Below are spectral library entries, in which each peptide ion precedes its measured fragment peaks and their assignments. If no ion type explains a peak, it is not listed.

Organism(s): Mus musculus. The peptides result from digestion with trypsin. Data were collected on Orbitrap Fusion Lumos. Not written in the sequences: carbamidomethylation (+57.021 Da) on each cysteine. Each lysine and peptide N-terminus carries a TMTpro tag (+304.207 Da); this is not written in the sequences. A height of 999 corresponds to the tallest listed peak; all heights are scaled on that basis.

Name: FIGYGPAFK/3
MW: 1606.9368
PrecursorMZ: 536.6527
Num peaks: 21
120.081 254 Imm-F
136.075 462 Imm-Y
141.102 159 PA-CO internal
155.081 138 GP internal
169.097 143 PA internal
226.118 104 GPA internal
305.214 199 cleaved tag
424.287 182 a1
451.319 999 y1
452.282 445 b1
565.366 273 b2
598.388 822 y2
622.388 959 b3
669.424 408 y3
757.455 218 a4
766.477 199 y4
785.450 248 b4
823.498 37 y5
824.462 30 b5-H2O
842.471 816 b5
1010.560 36 b7
Match confidence: very strong

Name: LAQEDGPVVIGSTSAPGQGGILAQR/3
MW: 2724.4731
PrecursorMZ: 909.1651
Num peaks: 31
155.081 79 GP internal
158.092 56 y1-NH3
169.133 208 PV-CO internal
175.118 266 y1
197.128 57 PV internal
283.139 126 PGQ internal
303.177 54 y2
305.214 378 cleaved tag
374.214 63 y3
390.303 88 a1
418.298 310 b1
487.298 99 y4
489.334 242 b2
510.267 47 PGQGGI internal
617.393 307 b3
714.424 113 y7
746.435 144 b4
861.462 268 b5
899.505 94 y9
900.479 57 b6-H2O
918.483 999 b6
979.530 70 y10-NH3
996.556 834 y10
1067.593 191 y11
1086.609 101 a8
1114.605 303 b8
1154.623 224 y12
1213.672 157 b9
1342.702 89 y14
1399.725 211 y15
1512.807 127 y16
Match confidence: very strong

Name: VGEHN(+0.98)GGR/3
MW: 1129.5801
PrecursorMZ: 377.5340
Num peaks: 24
110.071 999 Imm-H
112.087 59 Imm-R-NH3
157.108 21 y1-H2O
158.092 166 y1-NH3
175.119 264 y1
215.114 44 y2-NH3
230.077 26 N(+0.98)GG internal
232.140 32 y2
253.093 95 HN(+0.98) internal
271.129 147 y5++
289.161 614 y3
305.214 400 cleaved tag
306.119 35 GEH-H2O internal
324.130 38 GEH internal
387.163 44 y4-NH3
404.188 321 y4
404.282 142 b1
439.156 24 GEHN(+0.98) internal
461.303 198 b2
524.221 26 y5-NH3
541.247 77 y5
562.351 110 a3
590.346 118 b3
727.310 170 y7
Match confidence: very strong

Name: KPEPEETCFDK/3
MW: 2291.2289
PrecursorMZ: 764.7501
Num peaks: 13
120.081 78 Imm-F
305.214 936 cleaved tag
369.261 146 b1++
451.319 999 y1
482.309 138 b3++
548.334 113 y2-H2O
566.346 147 y2
713.416 119 y3
737.516 186 b1
873.445 145 y4
974.491 108 y5
1329.629 193 y8
1555.722 160 y10
Match confidence: very strong